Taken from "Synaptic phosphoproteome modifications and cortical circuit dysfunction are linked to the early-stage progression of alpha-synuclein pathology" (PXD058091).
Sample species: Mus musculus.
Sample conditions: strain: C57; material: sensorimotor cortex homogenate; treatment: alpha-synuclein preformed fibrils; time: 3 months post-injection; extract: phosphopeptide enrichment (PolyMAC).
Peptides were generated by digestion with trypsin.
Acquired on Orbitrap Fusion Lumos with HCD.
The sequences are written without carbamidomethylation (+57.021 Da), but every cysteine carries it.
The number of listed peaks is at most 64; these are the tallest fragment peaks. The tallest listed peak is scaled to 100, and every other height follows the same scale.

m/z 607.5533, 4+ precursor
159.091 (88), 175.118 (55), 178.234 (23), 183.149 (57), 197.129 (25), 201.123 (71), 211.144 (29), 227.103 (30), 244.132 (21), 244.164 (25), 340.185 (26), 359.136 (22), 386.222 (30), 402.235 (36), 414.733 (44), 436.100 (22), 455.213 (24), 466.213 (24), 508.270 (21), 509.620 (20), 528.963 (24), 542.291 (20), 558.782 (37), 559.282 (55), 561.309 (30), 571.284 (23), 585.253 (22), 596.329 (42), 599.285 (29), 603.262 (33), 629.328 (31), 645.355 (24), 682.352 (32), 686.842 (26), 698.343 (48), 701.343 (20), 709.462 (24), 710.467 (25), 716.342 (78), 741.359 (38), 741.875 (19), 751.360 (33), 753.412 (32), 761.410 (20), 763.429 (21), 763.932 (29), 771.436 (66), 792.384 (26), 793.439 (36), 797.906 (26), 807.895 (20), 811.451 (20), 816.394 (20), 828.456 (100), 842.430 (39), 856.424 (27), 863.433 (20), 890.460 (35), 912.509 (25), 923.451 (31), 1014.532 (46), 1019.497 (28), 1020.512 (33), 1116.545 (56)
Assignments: y4 (402.235) | y8 (771.436) | y8^2+ (386.222) | y9 +G (828.456) | y9^2+ (414.733) | y10 +W (1014.532) | y12^2+ +GW (629.328) | y13^2+ +D (686.842) | y14^2+ +E (751.360) | y15^2+ +L (807.895) | y16^2+ +P (856.424) | y16^3+ (571.284) | b2 +DK (244.132) | b5 +EET (603.262) | b6 +L (716.342) | y2-NH3 (201.123) | y8-H2O (753.412) | y19-NH3^2+ (1019.497) | b2-NH3 (227.103) | b5-H2O (585.253) | b6-H2O (698.343) | int LP-CO (183.149) | int LP (211.144) | int PLE (340.185) | int DGW (359.136) | int PLED (455.213) | imm(W) (159.091)
Best candidate: DKEETLPLEDGWWGPGSKPSAK
Estimated probability: 0.99
Theoretical neutral mass: 2426.1754 Da | Precursor mass error: +3.6 ppm | Backbone bonds with an ion: 11 of 21 | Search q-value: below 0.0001 | Species: Mus musculus | Residues the ladder does not order: D1-K2, E3-T5, G11-W12, P15-K18, P19-K22